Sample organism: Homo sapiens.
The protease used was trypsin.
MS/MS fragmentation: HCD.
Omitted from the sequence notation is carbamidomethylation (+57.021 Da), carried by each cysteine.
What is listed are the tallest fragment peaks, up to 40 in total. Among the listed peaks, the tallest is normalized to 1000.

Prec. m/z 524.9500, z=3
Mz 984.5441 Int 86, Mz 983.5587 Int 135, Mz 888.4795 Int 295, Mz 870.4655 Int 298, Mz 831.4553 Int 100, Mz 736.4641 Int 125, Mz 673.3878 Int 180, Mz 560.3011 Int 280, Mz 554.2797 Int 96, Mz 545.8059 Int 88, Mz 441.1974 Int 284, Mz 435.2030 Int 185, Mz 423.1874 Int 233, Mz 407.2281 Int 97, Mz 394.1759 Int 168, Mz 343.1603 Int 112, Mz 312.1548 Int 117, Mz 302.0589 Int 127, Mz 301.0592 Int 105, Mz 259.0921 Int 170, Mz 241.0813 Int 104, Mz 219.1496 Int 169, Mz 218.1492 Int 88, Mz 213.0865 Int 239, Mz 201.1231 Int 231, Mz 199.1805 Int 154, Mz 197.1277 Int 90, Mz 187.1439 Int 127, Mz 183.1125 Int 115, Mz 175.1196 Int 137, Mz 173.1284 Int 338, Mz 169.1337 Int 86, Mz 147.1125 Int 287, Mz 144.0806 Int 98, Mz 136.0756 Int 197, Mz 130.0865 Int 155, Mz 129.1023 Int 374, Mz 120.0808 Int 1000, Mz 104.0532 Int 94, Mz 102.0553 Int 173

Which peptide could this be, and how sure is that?
EEISILGGTLNDLAK (90%)

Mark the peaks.
mz,ion
147.11,y1
218.15,y2
560.30,y5
673.39,y6
831.46,y8
888.48,y9
259.09,b2
129.10,y1-H2O
130.09,y1-NH3
201.12,y2-NH3
407.23,y8-H2O²⁺
870.47,y9-H2O
983.56,y10-H2O
984.54,y10-NH3
241.08,b2-H2O
441.20,b4-H2O
554.28,b5-H2O
102.06,a1
343.16,internal-LND

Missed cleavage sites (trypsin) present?
The peptide contains none.